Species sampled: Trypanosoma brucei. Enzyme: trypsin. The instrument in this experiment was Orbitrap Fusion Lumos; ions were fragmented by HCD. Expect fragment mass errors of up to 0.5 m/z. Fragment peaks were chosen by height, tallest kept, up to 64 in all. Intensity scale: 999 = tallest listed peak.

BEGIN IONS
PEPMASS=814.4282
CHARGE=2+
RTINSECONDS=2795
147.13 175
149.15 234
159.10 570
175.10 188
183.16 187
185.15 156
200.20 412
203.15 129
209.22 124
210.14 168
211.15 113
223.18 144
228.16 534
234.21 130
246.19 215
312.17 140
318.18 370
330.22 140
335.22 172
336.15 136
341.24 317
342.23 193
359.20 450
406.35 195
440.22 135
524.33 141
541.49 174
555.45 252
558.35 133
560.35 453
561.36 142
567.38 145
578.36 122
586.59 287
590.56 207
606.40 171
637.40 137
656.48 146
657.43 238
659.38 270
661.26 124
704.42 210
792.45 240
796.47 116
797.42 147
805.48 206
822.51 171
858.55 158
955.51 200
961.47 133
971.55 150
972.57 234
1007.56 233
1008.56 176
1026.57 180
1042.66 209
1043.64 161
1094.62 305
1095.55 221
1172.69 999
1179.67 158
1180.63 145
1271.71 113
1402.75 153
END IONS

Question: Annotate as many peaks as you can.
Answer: 147.13 -> y1+ | 234.21 -> y2+ | 318.18 -> b3-H2O+ | 335.22 -> y3+ | 406.35 -> y4+ | 558.35 -> a5+ | 590.56 -> y11++ | 656.48 -> y6+ | 657.43 -> b6+ | 805.48 -> precursor-H2O++ | 858.55 -> y8+ | 971.55 -> y9+ | 972.57 -> b9+ | 1042.66 -> y10+ | 1043.64 -> y10+ M+1 | 1179.67 -> y11+ | 1180.63 -> y11+ M+1

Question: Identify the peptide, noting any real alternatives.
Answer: STFLHALSDHLATSK
Estimated probability: 0.99
Lower-ranked matches: none close

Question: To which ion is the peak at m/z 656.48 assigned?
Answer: The ion observed at m/z 656.48 is y6+. It represents the last 6 residues (HLATSK), charge 1+.

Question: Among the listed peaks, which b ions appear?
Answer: b6 and b9.

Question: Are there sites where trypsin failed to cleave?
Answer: None were missed.

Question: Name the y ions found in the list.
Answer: y1, y2, y3, y4, y6, y8, y9, y10 and y11.